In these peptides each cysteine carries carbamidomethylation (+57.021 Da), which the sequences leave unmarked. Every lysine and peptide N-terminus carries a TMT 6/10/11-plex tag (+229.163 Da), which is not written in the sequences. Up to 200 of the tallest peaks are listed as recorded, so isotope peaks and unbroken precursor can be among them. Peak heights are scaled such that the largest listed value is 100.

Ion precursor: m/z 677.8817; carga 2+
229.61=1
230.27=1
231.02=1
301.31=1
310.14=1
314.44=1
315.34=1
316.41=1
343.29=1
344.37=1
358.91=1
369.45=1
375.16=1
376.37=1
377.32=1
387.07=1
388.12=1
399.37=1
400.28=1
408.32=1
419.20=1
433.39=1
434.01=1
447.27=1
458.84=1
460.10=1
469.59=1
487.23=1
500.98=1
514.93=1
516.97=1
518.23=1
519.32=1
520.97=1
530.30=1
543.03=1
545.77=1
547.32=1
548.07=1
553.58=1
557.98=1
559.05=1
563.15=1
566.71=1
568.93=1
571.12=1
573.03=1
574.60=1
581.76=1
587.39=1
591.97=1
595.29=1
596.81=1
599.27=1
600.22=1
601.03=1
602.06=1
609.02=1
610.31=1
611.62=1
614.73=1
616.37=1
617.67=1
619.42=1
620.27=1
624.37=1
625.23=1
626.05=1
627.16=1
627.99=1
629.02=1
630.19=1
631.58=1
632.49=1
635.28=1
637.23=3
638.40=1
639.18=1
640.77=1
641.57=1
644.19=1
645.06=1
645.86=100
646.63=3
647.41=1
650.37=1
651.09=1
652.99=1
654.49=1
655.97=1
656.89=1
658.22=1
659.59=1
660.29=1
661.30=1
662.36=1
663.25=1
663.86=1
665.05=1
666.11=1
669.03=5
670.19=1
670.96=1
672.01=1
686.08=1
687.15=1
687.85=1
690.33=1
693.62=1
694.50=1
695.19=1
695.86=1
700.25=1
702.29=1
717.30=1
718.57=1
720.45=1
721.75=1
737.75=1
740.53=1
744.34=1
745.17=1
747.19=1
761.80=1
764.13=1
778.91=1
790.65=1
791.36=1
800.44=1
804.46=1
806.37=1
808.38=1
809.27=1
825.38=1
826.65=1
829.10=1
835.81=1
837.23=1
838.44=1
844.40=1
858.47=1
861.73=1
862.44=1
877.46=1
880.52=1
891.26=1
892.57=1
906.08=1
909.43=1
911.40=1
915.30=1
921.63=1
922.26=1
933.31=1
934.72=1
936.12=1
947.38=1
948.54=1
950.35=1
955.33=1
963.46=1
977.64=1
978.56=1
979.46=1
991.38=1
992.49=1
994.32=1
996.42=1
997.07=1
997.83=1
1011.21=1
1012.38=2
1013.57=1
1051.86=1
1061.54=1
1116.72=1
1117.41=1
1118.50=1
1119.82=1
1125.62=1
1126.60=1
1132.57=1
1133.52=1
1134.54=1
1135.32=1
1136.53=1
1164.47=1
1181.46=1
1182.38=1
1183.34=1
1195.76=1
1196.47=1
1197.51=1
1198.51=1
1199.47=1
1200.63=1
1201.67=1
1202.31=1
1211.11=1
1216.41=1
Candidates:
* IGFM[+15.9949]NNGK, probability 90%
PTMs: oxidation on M4 | Chemical formula: C54[13C]8H101N13[15N]2O16S | Monoisotopic mass: 1353.7481 Da | Precursor error: +0.6 ppm | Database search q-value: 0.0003 | Source protein: Aldehyde oxidase 3 (Aox3, G3X982) | Order not shown by the fragments: G2-K8
Assignments: 1012.38 y7 | 669.03 precursor-H2O 2+ | 1013.57 y7 13C

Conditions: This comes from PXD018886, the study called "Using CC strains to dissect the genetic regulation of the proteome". The material is from Mus musculus. Conditions of this sample: material: liver; strain: Collaborative Cross inbred strains (mixed); mixed: 10 Collaborative Cross mice of both sexes plus pooled reference channel. Cleaved with trypsin. The instrument in this experiment was Orbitrap Fusion Lumos; ions were fragmented by CID. Fragment m/z values are accurate only to about 0.5.